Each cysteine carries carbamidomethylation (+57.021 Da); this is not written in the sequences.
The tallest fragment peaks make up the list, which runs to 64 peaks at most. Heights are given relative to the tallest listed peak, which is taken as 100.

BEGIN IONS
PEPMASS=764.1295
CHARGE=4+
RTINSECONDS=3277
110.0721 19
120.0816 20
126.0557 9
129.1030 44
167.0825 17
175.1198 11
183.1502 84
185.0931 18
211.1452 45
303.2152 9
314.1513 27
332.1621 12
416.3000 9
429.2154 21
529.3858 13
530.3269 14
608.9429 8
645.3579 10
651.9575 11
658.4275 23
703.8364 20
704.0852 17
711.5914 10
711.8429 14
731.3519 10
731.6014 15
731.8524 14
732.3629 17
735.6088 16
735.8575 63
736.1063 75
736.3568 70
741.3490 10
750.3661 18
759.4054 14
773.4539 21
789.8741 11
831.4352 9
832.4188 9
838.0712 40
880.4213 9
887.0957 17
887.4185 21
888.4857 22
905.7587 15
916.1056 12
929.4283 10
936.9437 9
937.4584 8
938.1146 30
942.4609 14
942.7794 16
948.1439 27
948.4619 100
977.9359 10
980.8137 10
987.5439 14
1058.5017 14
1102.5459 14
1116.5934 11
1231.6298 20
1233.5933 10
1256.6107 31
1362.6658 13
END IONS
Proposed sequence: LPPSFPGNKDELMQHMDEVN(deam)DELIRK, firm
Modifications: deamidation on N20
Calculated monoisotopic mass: 3052.4634 Da
From protein: Epidermal growth factor receptor kinase substrate 8-like protein 2 (EPS8L2, Q9H6S3)
Location: 575-600
Organism: Homo sapiens
Precursor neutral mass: 3052.489 Da
Residues the ladder does not order: P6-K9, D10-Q14, R25-K26
Fragment matches:
948.4619,y(24)^3+
183.1502,a(2)
736.1063,y(25)^4+ isotope
736.3568,y(25)^4+ 2nd isotope
735.8575,y(25)^4+
211.1452,b(2)
129.1030,y(1)-18
838.0712,y(21)^3+
1256.6107,y(21)^2+
314.1513,internal PSF-18
658.4275,y(5)
888.4857,y(7)
429.2154,internal PPSF
773.4539,y(6)
120.0816,imm(F)
1231.6298,y(10)
110.0721,imm(H)
750.3661,y(12)^2+
185.0931,internal PS
887.0957,y(22)^3+
167.0825,internal PS-18
1058.5017,y(17)^2+
987.5439,y(8)
711.8429,y(24)^4+ isotope
529.3858,y(4)
1362.6658,y(11)
332.1621,internal PSF
916.1056,y(23)^3+
1116.5934,y(9)
980.8137,y(25)^3+
741.3490,y(12)-18^2+
711.5914,y(24)^4+
303.2152,y(2)
416.3000,y(3)

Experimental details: The material is from Homo sapiens. Protease used: trypsin. Fragmentation technique: HCD.